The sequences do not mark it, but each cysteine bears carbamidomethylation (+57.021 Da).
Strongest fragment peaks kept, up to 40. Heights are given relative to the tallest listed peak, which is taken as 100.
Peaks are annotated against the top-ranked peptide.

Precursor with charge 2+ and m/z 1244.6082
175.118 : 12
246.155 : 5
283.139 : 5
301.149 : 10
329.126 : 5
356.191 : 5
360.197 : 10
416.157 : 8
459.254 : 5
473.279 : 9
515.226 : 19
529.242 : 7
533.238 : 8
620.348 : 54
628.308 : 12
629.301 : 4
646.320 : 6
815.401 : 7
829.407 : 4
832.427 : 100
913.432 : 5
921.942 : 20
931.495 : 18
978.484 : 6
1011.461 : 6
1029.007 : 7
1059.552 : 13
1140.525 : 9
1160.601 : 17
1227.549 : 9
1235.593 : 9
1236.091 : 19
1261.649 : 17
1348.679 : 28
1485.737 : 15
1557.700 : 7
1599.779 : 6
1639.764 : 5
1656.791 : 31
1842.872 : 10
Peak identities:
| m/z | ion |
|---|---|
| 175.118 | y1 |
| 246.155 | y2 |
| 283.139 | b3-18 |
| 301.149 | b3 |
| 360.197 | y3 |
| 473.279 | y4 |
| 515.226 | b5-18 |
| 533.238 | b5 |
| 620.348 | y5 |
| 628.308 | b6-18 |
| 646.320 | b6 |
| 815.401 | y7-17 |
| 832.427 | y7 |
| 913.432 | y16-17^2+ |
| 921.942 | y16^2+ |
| 931.495 | y8 |
| 978.484 | y17^2+ |
| 1029.007 | y18^2+ |
| 1059.552 | y9 |
| 1140.525 | b10 |
| 1160.601 | y10 |
| 1227.549 | b11 |
| 1235.593 | precursor-18^2+ |
| 1236.091 | precursor-17^2+ |
| 1261.649 | y11 |
| 1348.679 | y12 |
| 1485.737 | y13 |
| 1557.700 | b14 |
| 1599.779 | y14 |
| 1842.872 | y16 |
Likeliest peptide: VSNMTIWGNHSTTQVPDFLNAR
How sure: high, 99%
Modifications: none | Precursor mass error: +2.2 ppm | Matched intensity: 85% | Bonds covered: 17 of 21 | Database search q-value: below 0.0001 | Residues whose order the peaks leave open: V1-N3, W7-G8, P16-D17

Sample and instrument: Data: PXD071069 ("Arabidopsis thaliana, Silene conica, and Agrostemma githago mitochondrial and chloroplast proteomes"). Sample details: organism: Arabidopsis thaliana; strain: Col-0; material: purified chloroplasts from rosette leaves; time: about 9 weeks after sowing; medium: potting mix, short day (10 h light); extract: PreOmics iST lysis, S-trap tryptic digest. Protease: trypsin. Instrument: Q Exactive HF; fragmentation: HCD.